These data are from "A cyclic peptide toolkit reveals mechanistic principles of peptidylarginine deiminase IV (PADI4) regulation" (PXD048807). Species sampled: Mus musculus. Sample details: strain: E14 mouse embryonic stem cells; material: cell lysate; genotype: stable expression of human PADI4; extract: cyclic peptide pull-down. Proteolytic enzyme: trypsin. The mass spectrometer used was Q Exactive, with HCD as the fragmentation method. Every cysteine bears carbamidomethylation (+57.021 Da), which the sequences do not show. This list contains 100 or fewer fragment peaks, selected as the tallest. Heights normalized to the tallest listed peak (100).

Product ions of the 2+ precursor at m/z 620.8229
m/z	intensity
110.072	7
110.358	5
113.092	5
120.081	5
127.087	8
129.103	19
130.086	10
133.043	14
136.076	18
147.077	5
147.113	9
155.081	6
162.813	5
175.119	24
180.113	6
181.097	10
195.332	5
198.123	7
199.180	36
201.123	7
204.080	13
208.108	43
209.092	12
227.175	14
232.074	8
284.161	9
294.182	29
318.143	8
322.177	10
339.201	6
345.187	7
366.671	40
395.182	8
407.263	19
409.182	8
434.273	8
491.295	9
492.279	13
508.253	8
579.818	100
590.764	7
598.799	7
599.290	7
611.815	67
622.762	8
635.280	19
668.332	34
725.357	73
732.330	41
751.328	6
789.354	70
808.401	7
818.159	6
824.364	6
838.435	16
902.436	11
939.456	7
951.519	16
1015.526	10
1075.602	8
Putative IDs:
  QPLLGPPESM[+15.9949]R - almost certain
Modifications: oxidation on M10
Elemental formula: C53H89N15O17S
Monoisotopic mass: 1239.6282 Da
Bond coverage: 7 of 10
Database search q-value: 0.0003
From protein: Eukaryotic translation initiation factor 3 subunit C (Eif3c, Q8R1B4)
Order not fixed by the main ion series: Q1-P2, P7-E8, S9-M10
Peak assignments: 175.119 [y1 +R]; 409.182 [y3 +SM[+15.9949]]; 635.280 [y5 +PE]; 318.143 [y5(2+)]; 732.330 [y6 +P]; 366.671 [y6(2+)]; 789.354 [y7 +G]; 395.182 [y7(2+)]; 902.436 [y8 +L]; 1015.526 [y9 +L]; 339.201 [b3 +QPL]; 345.187 [y3-64]; 668.332 [y6-64]; 725.357 [y7-64]; 838.435 [y8-64]; 951.519 [y9-64]; 208.108 [b2-18]; 209.092 [b2-17]; 322.177 [b3-17]; 434.273 [b4-18]; 491.295 [b5-18]; 492.279 [b5-17]; 198.123 [a2]; 611.815 [parent-18(2+)]; 127.087 [internal GP-28]; 155.081 [internal GP]; 199.180 [internal LL-28]; 227.175 [internal LL]